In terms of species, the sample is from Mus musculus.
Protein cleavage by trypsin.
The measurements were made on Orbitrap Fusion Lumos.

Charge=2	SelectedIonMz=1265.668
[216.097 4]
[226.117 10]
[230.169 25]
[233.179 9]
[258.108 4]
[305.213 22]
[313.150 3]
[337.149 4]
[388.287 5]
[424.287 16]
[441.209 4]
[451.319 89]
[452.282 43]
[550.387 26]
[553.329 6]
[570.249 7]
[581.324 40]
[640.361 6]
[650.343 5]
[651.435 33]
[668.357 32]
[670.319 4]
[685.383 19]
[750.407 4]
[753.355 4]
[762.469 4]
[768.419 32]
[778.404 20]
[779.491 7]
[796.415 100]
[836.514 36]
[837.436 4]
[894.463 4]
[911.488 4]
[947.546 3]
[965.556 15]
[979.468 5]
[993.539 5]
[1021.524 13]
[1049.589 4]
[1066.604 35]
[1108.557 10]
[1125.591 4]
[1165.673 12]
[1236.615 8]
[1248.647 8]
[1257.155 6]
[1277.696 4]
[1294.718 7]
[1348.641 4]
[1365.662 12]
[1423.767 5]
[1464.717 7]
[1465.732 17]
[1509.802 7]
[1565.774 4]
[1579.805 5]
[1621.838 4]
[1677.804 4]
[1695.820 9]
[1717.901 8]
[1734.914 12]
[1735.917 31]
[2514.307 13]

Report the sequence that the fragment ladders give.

In neutral form, the 2+ precursor at m/z 1265.668 has a mass of 2529.321 Da.

Reading the y ions from the C-terminus, with water plus a proton (19.018) as the start:
y1 451.319: +432.301 = K(+304.21)
y2 550.387: +99.068 = V
y3 651.435: +101.048 = T
y4 779.491: +128.056 = Q
y5 836.514: +57.023 = G
y6 965.556: +129.042 = E
y7 1066.604: +101.048 = T
y8 1165.673: +99.069 = V
y9 1294.718: +129.045 = E
y11 1509.802: +215.084 = possibly N + T, or Q + S (order not shown)
y13 1734.914: +225.112 = possibly P + Q (order not shown)
Interval from the last y ion to the full peptide (MH+): 795.41 = a gap of unknown composition

Stepping through the b ions from the N-terminus, beginning from a proton (1.007):
b1 452.282: +451.275 = F with the terminal +304.21
b2 581.324: +129.042 = E
b3 668.357: +87.033 = S
b4 796.415: +128.058 = Q
b6 1021.524: +225.109 = possibly P + Q (order not shown)
b7 1108.557: +87.033 = S
b8 1236.615: +128.058 = Q
b9 1365.662: +129.047 = E
b10 1464.717: +99.055 = V
b11 1565.774: +101.057 = T

From these steps alone: (tmtpro)-FESQ[gap 225.109]SQEVTEGQTVK(tmtpro).

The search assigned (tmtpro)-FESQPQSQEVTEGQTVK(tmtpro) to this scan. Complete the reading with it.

Gap 225.109 -> PQ (225.111)
Total: 2529.321 Da calculated, 2529.321 Da from the precursor.

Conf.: 0.99
What each peak is: 216.097 is int(SQ); 226.117 is int(QP); 258.108 is int(QE); 305.213 is cleaved tag; 313.150 is int(SQP); 424.287 is a1; 441.209 is int(SQPQ); 451.319 is y1; 452.282 is b1; 550.387 is y2; 553.329 is a2; 570.249 is int(PQSQE); 581.324 is b2; 640.361 is a3; 650.343 is b3-H2O; 651.435 is y3; 668.357 is b3; 762.469 is y4-NH3; 768.419 is a4; 778.404 is b4-H2O; 779.491 is y4; 796.415 is b4; 836.514 is y5; 947.546 is y6-H2O; 965.556 is y6; 1021.524 is b6; 1066.604 is y7; 1108.557 is b7; 1165.673 is y8; 1236.615 is b8; 1257.155 is precursor-NH3^2; 1277.696 is y9-NH3; 1294.718 is y9; 1348.641 is b9-NH3; 1365.662 is b9; 1464.717 is b10; 1509.802 is y11; 1565.774 is b11; 1717.901 is y13-NH3; 1734.914 is y13